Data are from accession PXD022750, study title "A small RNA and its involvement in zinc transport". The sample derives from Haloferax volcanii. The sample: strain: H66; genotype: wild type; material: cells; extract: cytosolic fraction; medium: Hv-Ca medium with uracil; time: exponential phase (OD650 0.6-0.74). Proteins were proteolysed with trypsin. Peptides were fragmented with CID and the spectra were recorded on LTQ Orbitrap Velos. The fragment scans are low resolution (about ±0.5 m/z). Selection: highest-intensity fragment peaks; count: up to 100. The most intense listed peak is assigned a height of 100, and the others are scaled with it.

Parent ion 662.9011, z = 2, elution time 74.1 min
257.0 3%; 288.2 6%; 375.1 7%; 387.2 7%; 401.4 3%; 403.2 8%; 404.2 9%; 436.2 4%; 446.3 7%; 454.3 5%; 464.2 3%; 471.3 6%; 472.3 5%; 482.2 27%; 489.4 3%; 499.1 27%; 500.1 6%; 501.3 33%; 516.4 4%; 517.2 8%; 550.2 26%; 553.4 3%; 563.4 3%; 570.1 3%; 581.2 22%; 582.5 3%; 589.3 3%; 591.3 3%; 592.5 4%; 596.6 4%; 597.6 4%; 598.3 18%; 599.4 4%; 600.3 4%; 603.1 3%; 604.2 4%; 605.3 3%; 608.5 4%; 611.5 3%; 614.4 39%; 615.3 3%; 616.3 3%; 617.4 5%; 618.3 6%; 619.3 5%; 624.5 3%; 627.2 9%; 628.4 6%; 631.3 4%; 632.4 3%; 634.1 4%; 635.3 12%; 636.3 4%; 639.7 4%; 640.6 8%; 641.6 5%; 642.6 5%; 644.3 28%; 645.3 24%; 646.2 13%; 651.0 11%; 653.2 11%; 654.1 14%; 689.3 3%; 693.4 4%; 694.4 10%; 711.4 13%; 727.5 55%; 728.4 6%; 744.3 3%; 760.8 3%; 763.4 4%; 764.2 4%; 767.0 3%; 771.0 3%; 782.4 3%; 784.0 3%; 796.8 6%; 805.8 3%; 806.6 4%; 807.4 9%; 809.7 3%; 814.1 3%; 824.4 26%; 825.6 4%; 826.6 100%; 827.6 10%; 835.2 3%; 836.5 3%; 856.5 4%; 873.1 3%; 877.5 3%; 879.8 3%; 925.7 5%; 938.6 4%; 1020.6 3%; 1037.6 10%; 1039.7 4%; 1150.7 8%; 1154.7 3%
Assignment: GLDNVVIINVLR
Confidence: very strong
Elemental formula: C59H105N17O17; Monoisotopic mass: 1323.7874 Da; Mass error: +0.2 ppm; Share of listed intensity explained: 56%; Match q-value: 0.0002; Measured neutral mass: 1323.788 Da; Order not fixed by the main ion series: G1-L2
Fragment annotation:
ion	m/z
y2	288.2
y3	387.2
y4	501.3
y5	614.4
y6	727.5
y7	826.6
y8	925.7
y9	1039.7
y10	1154.7
b5	499.1
b6	598.3
b7	711.4
b8	824.4
b9	938.6
b10	1037.6
b11	1150.7
b5-NH3	482.2
b6-NH3	581.2
b7-H2O	693.4
b7-NH3	694.4
b8-NH3	807.4
b10-NH3	1020.6
a5	471.3
p-H2O(2+)	654.1
b5 isotope	500.1
b6 isotope	599.4
y5 isotope	615.3
y6 isotope	728.4
b8 isotope	825.6
y7 isotope	827.6